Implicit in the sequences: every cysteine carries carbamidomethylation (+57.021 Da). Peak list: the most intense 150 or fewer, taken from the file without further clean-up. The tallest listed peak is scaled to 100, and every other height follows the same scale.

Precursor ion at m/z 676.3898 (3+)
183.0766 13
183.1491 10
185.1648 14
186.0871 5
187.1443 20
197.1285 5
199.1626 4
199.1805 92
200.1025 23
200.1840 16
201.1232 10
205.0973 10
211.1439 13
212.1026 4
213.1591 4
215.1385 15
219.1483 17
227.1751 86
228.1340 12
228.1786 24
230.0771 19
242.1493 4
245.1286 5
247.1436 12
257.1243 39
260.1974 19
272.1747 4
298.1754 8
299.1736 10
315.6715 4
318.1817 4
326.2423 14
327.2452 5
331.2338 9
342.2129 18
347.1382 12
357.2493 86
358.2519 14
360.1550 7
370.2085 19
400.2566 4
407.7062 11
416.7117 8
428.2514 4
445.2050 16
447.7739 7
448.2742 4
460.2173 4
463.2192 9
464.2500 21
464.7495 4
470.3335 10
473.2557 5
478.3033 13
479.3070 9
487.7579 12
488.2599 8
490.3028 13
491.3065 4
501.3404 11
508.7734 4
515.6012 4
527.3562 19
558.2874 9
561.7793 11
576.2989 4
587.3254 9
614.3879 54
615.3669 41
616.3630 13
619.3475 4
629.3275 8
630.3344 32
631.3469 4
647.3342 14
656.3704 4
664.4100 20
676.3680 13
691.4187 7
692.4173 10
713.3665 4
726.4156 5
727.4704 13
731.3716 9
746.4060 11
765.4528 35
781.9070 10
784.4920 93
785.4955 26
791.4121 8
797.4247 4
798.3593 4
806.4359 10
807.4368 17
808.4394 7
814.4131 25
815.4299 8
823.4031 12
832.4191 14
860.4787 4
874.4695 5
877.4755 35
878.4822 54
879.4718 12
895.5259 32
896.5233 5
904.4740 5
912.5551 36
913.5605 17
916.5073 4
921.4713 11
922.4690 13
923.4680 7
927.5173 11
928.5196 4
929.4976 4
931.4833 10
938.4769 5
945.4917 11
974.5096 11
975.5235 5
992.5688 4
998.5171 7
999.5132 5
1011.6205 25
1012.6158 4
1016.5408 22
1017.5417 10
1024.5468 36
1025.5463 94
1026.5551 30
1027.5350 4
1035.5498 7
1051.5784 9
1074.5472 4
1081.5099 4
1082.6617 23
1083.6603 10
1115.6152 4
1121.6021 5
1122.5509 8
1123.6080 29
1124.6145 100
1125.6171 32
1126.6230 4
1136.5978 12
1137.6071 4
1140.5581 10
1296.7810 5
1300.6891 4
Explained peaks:
183.0766,b2-NH3
200.1025,b2
257.1243,b3
260.1974,y2
299.1736,QGL internal
342.2129,a4
357.2493,y3
358.2519,y3 isotope
370.2085,b4
447.7739,y9-H2O 2+
448.2742,y9-H2O 2+ isotope
463.2192,PTYT internal
470.3335,y4
527.3562,y5
576.2989,PTYTL internal
614.3879,y6
713.3665,b7-H2O
727.4704,y7
731.3716,b7
784.4920,y8
785.4955,y8 isotope
814.4131,b8-H2O
832.4191,b8
895.5259,y9-NH3
896.5233,y9-NH3 isotope
912.5551,y9
913.5605,y9 isotope
1011.6205,y10
1012.6158,y10 isotope
1016.5408,b10
1017.5417,b10 isotope
1082.6617,y11
1083.6603,y11 isotope
1115.6152,b11
1296.7810,y13
1300.6891,b13
Rank 1: AQGLPTYTLAVQGISGLPLK
Confidence in the match: confident, 99%
Modified residues: none
Molecular formula: C93H155N23O27
Error: +0.6 ppm
Share of listed intensity explained: 32%
Protein match: Pre-rRNA-processing protein TSR1 homolog (TSR1, Q2NL82)
Position in protein: 179-198
Protein's organism: Homo sapiens
Precursor neutral mass: 2026.148 Da
Residues the ladder does not order: A1-Q2, P5-Y7, L19-K20

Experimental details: The sample material stems from Homo sapiens. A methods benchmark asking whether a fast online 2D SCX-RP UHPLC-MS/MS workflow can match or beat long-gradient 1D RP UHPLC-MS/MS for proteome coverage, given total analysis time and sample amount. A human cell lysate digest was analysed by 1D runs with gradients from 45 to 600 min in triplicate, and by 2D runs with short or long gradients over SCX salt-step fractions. Sample details: run type: fraction series; material: cell lysate tryptic digest; method: 2D SCX-RP UHPLC-MS/MS, long gradients; fraction: SCX 20 mM salt step. Fragmentation mode: HCD.